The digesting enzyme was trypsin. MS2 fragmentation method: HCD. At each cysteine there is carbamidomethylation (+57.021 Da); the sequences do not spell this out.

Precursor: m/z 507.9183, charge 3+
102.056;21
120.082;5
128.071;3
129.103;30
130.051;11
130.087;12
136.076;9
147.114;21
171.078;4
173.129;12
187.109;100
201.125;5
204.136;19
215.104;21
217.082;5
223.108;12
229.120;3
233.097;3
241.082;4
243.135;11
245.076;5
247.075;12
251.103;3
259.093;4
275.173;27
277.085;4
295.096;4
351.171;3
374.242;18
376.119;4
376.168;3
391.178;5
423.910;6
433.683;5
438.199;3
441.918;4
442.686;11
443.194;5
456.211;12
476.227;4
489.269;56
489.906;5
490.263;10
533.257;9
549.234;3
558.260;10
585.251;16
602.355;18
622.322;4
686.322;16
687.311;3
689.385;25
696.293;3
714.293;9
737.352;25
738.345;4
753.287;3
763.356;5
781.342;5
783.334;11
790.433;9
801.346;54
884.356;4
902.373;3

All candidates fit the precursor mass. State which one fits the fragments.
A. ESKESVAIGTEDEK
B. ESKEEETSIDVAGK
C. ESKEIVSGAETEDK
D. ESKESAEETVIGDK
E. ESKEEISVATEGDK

B, namely ESKEEETSIDVAGK. Matched b and y ions by option: 3 for A, 9 for B, 3 for C, 2 for D and 2 for E.

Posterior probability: 99%
Peaks accounted for: a1+ 102.056, y1-H2O+ 129.103, y1-NH3+ 130.087, y1+ 147.114, SI-CO internal 173.129, y2-NH3+ 187.109, SI internal 201.125, y2+ 204.136, DV internal 215.104, b2+ 217.082, ID internal 229.120, EE-H2O internal 241.082, EE internal 259.093, y3+ 275.173, y4+ 374.242, b4-H2O+ 456.211, y5+ 489.269, b5-H2O+ 585.251, y6+ 602.355, y7+ 689.385, b6-H2O+ 714.293, y8+ 790.433, b8-H2O+ 902.373